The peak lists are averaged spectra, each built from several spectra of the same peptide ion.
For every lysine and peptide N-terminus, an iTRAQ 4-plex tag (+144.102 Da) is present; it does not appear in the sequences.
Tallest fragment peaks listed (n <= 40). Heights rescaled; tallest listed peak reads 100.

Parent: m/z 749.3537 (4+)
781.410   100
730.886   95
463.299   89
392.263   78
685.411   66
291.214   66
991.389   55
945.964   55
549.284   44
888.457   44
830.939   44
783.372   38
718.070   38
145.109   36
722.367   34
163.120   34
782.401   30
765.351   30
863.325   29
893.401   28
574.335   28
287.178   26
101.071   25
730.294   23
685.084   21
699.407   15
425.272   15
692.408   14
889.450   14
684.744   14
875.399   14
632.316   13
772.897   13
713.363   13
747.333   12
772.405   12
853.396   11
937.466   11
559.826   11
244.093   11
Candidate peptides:
  TSS(ph)FTDQLDDVTPNRENASTQATK (confidence 0.45)
  TS(ph)SFTDQLDDVTPNRENASTQATK (confidence 0.45)
  T(ph)SSFTDQLDDVTPNRENASTQATK (confidence 0.05)
The fragments leave the site open.
Species: Mus musculus
What each peak is for the leading candidate: y_13++ at 781.41, y_12++ at 730.89, y_3 at 463.30, y_2 at 392.26, y_1 at 291.21, b_7 at 991.39, y_16++ at 945.96, b_4-H3PO4 at 549.28, y_15++ at 888.46, y_14++ at 830.94, y_20+++ at 783.37, cleaved tag at 145.11, y_12-NH3++ at 722.37, b_6-H3PO4 at 765.35, b_6 at 863.33, b_7-H3PO4 at 893.40, y_4-NH3 at 574.34, y_4-H2O++ at 287.18, imm(Q) at 101.07, b_5-H2O at 730.29, y_5 at 692.41, y_13-NH3++ at 772.90, y_13-H2O++ at 772.41, y_16-NH3++ at 937.47, int. DQ at 244.09

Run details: Species: Mus musculus. Fragmented using HCD.